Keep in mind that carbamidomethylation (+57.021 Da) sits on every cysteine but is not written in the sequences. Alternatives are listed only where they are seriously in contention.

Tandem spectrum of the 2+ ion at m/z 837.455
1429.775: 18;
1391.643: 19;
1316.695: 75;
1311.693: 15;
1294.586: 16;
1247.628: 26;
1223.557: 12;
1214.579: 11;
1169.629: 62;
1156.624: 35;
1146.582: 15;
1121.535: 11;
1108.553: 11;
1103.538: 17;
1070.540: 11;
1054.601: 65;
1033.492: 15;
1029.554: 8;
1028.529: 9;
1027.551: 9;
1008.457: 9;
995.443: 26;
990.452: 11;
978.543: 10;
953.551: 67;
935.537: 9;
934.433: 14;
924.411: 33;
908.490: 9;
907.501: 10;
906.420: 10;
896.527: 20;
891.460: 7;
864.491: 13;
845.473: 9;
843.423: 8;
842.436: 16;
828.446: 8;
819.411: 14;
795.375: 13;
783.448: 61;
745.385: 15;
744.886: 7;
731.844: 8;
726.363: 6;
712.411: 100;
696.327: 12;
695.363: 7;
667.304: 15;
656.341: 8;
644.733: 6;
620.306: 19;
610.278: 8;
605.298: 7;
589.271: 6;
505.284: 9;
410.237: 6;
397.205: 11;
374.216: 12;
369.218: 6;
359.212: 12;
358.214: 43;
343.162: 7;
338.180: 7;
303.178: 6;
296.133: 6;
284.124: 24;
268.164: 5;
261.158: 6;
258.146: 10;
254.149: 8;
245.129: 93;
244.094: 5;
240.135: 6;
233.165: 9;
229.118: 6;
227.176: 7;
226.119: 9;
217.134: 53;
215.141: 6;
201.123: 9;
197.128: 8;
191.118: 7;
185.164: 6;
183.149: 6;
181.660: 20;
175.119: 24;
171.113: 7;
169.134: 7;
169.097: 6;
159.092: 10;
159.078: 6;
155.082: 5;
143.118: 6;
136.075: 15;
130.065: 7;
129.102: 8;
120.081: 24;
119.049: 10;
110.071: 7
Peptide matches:
* PFIFDTGLAPAAVGAAR: near certain
Bond coverage: 10 of 16 | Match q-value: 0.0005 | Species: Mycobacterium tuberculosis | Neutral mass: 1672.895 Da | Residues whose order the peaks leave open: P1-F2, P10-V13, G14-A16
Fragment annotation: y1 at 175.119 | y4 at 374.216 | y8 at 712.411 | y9 at 783.448 | y10 at 896.527 | y11 at 953.551 | y12 at 1054.601 | y13 at 1169.629 | y14 at 1316.695 | y15 at 1429.775 | b2 at 245.129 | b3 at 358.214 | b4 at 505.284 | b5 at 620.306 | b8 at 891.460 | a2 at 217.134 | parent-H2O^2 at 828.446 | int GL-CO at 143.118 | int TG at 159.078 | int AP at 169.097 | int GL at 171.113 | int FI-CO at 233.165 | int APA at 240.135 | int FI at 261.158 | imm. F at 120.081

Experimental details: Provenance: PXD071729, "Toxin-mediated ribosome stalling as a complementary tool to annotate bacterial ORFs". Organism(s): Mycobacterium tuberculosis H37Rv. The enzyme used for digestion was trypsin. The peptides were measured on Orbitrap Eclipse.